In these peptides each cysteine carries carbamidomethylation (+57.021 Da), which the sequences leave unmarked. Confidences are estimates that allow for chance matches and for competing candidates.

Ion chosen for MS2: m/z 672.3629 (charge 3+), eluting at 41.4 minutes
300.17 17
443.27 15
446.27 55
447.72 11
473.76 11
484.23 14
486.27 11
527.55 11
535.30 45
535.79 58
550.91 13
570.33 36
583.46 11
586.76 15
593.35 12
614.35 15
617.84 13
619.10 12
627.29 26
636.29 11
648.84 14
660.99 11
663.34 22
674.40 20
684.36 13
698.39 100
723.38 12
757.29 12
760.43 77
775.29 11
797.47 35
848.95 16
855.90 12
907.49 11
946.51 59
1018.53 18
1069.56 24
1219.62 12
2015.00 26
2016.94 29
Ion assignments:
| m/z | ion |
|---|---|
| 446.27 | y4 |
| 760.43 | y7 |
| 946.51 | y8 |
| 473.76 | y8 2+ |
| 723.38 | y13 2+ |
| 570.33 | b5 |
| 698.39 | b6 |
| 797.47 | b7 |
| 1069.56 | b10 |
Best match: RTAIQQVSNAWSNLLASR (prob. 0.90)
Modifications: none | Molecular formula: C86H143N29O27 | Error: -2.0 ppm | Intensity explained: 43% | Bond coverage: 6 of 17 | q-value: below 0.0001 | Source protein: Type I secretion outer membrane protein rsaFb (rsaFb, A0A0H3C7S5) | Residues: 345-362 | Organism: Caulobacter vibrioides | Order taken from the database: R1-Q5, S8-A10, S12-L14, L15-R18

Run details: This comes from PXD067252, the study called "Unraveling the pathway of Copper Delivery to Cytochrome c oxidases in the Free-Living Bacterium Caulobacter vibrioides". Organism of origin: Caulobacter vibrioides NA1000. Conditions of this sample: strain: NA1000; material: whole cells. Digestion was done with trypsin. Mass spectrometer used: timsTOF Pro.